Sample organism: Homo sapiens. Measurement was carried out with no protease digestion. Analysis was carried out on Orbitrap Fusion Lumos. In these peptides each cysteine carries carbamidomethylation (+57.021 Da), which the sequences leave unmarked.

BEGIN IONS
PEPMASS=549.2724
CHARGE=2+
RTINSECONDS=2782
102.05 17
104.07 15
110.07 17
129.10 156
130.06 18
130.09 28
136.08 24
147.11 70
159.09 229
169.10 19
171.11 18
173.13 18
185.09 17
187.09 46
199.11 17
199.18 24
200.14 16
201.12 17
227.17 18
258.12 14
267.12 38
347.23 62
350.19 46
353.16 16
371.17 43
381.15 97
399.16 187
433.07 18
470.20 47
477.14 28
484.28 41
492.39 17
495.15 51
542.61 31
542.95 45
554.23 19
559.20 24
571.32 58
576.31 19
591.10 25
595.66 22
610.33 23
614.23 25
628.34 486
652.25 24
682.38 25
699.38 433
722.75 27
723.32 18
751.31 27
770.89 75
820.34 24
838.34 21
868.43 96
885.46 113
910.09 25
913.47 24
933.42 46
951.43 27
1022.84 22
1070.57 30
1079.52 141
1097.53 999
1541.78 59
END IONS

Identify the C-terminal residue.
Lysine, K.

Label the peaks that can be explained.
147.11,y1 +K
347.23,y3 +SL
484.28,y4 +H
571.32,y5 +S
628.34,y6 +G
699.38,y7 +A
350.19,y7++
885.46,y8 +W
399.16,b3 +(pyro)-QTW
470.20,b4 +A
751.31,b7 +GSH
838.34,b8 +S
951.43,b9 +L
129.10,y1-H2O
130.09,y1-NH3
610.33,y6-H2O
868.43,y8-NH3
381.15,b3-H2O
820.34,b8-H2O
933.42,b9-H2O
185.09,a2
371.17,a3
723.32,a7
1097.53,parent
173.13,int(SL-CO)
201.12,int(SL)
258.12,int(WA)
110.07,imm H
159.09,imm W

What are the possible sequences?
#1 (pyro)-QTWAGSHSLK - almost certain

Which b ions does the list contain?
b3, b4, b7, b8 and b9.